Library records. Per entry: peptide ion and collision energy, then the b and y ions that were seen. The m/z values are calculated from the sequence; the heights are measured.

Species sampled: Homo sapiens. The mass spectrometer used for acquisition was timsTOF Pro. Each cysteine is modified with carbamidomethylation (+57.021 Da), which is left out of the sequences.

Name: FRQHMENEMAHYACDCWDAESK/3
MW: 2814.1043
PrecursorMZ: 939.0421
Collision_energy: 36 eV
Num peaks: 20
234.145 999 y2
434.225 525 y4
549.251 986 y5
602.255 346 b9++
637.774 794 b10++
700.335 768 b5
706.303 768 b11++
735.331 435 y6
771.293 371 y12++
787.835 666 b12++
823.354 679 b13++
829.377 333 b6
872.332 871 y14++
895.361 141 y7
903.369 500 b14++
936.853 589 y15++
960.882 448 b15++
993.874 666 y16++
1192.445 807 y19++
1241.456 410 y10